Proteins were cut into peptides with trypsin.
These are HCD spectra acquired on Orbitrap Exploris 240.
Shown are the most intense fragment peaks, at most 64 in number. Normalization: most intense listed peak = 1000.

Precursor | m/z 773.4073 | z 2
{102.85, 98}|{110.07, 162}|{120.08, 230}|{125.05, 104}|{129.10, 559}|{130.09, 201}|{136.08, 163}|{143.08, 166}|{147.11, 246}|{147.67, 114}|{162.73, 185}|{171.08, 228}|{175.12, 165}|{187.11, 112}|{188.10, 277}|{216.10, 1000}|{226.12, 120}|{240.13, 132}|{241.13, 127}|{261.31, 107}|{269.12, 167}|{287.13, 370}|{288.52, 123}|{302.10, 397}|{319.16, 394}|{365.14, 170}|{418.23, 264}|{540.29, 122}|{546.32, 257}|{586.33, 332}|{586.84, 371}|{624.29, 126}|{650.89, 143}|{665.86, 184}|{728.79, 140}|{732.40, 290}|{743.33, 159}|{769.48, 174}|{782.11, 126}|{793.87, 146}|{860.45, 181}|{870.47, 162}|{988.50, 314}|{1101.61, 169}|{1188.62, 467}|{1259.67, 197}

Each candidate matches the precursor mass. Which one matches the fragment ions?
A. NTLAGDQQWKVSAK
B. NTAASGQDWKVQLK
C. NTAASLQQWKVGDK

It is C, NTAASLQQWKVGDK. The matched b and y ions number 3 for A, 7 for B and 12 for C.

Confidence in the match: almost certain
Fragment assignments:
m/z 129.10: y1-H2O+
m/z 130.09: y1-NH3+
m/z 143.08: internal-AA
m/z 147.11: y1+
m/z 188.10: a2+
m/z 216.10: b2+
m/z 269.12: b3-H2O+
m/z 287.13: b3+
m/z 319.16: y3+
m/z 418.23: y4+
m/z 546.32: y5+
m/z 665.86: y12++
m/z 732.40: y6+
m/z 860.45: y7+
m/z 1101.61: y9+
m/z 1188.62: y10+
m/z 1259.67: y11+